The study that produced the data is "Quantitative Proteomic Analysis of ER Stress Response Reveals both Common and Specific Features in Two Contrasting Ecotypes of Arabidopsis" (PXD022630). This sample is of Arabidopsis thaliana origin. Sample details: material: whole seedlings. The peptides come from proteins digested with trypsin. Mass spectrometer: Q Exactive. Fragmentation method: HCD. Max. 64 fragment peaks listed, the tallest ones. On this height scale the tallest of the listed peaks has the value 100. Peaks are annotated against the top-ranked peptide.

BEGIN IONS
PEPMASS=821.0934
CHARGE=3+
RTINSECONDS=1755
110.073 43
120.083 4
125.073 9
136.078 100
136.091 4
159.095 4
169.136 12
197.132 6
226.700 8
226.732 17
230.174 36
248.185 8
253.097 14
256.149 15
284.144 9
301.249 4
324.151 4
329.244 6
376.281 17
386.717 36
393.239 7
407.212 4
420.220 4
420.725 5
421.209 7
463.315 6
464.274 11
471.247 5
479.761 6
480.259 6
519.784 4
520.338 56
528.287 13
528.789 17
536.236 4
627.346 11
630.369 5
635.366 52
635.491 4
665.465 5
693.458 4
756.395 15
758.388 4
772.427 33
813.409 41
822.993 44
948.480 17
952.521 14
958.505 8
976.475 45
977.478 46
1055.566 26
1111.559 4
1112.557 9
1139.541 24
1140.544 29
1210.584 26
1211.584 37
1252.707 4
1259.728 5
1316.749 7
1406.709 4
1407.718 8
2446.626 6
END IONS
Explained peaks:
- 376.281: y1+
- 463.315: y2+
- 520.338: y3+
- 635.366: y4+
- 772.427: y5+
- 386.717: y5++
- 958.505: y6+
- 479.761: y6++
- 1055.566: y7+
- 528.287: y7++
- 393.239: b1+
- 464.274: b2+
- 627.346: b3+
- 756.395: b4+
- 813.409: b5+
- 976.475: b6+
- 1139.541: b7+
- 1210.584: b8+
- 1406.709: b10+
- 471.247: y6-NH3++
- 948.480: a6+
- 1111.559: a7+
- 169.136: int(PV-CO)
- 197.132: int(PV)
- 253.097: int(HD)
- 256.149: int(PW-CO)
- 284.144: int(PW)
- 324.151: int(WH)
- 421.209: int(PWH)
- 536.236: int(PWHD)
- 110.073: Imm-H
- 136.078: Imm-Y
- 159.095: Imm-W
- 230.174: intact tag
- 480.259: y6++ M+1
- 528.789: y7++ M+1
- 977.478: b6+ M+1
- 1140.544: b7+ M+1
- 1211.584: b8+ M+1
Possible sequences:
1. (tmt)-YAYEGYYAPVPWHDGSK(tmt), 99%
Mass error: +17.4 ppm | Share of listed intensity explained: 81% | Backbone bonds with an ion: 15 of 16 | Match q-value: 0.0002 | Neutral mass: 2460.258 Da